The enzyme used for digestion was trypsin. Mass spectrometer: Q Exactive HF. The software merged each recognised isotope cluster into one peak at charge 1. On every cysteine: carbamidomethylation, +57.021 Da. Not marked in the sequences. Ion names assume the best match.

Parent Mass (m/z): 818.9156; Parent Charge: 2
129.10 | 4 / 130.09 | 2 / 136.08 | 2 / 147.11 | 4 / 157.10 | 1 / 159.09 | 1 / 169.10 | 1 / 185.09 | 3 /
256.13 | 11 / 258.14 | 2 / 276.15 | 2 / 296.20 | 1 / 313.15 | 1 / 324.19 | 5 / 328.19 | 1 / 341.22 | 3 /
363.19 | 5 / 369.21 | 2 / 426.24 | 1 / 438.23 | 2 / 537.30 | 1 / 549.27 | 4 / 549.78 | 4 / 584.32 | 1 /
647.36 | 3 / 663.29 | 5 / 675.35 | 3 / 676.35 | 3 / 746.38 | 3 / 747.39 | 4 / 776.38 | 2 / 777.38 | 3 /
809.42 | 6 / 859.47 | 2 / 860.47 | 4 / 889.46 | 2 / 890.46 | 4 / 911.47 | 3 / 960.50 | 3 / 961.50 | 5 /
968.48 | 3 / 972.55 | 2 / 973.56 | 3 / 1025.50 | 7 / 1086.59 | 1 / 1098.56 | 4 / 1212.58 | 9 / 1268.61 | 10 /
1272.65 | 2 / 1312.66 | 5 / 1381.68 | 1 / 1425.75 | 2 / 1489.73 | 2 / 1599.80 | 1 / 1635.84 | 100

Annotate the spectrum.
y1 +K 147.11
y3 +YQ 438.23
y4 +V 537.30
y8 911.47
y9 +G 968.48
y10 +G 1025.50
y12 +GW 1268.61
y13 +I 1381.68
b2 +SP 185.09
b3 +A 256.13
b4 +I 369.21
b5 +G 426.24
y1-18 129.10
y1-17 130.09
y2-17 258.14
a2 157.10
a4 341.22
immonium Y 136.08
immonium W 159.09

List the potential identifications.
SPAIGWGGPGGYVYQK [0.99]

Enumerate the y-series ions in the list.
y1, y3, y4, y8, y9, y10, y12 and y13.